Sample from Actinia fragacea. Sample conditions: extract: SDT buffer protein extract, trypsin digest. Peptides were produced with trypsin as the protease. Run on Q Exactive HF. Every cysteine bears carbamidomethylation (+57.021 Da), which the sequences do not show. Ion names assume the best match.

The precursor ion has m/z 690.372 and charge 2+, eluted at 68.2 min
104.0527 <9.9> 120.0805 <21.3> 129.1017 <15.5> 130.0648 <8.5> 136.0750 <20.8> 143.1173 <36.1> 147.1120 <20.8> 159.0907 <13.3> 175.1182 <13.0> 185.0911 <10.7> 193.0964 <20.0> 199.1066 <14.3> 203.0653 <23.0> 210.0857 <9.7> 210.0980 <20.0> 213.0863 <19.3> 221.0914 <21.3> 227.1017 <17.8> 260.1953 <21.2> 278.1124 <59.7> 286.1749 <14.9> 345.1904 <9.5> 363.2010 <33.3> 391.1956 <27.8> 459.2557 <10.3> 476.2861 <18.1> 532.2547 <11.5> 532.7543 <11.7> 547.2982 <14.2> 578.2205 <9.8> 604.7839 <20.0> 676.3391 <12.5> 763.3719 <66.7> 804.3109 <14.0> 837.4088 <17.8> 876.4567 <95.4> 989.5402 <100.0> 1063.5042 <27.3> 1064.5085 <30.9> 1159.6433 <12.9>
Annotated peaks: y1 +R 175.12, y4 +LVC 547.30, y5 +E 676.34, y6 +S 763.37, y7 +L 876.46, y8 +I 989.54, y10 +GI 1159.64, b2 +GY 221.09, b3 +G 278.11, b4 +I 391.20, a2 193.10, a4 363.20, immonium Y 136.08
Sequences that fit:
* GYGIILSELVCR [confident]
Modified residues: only the fixed ones
Chemical formula: C61H102N16O18S
Share of listed intensity explained: 52%
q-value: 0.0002
Observed mass: 1378.729 Da
Peptide ends: one end was not made by the enzyme
Residues whose order the peaks leave open: G1-Y2, L9-C11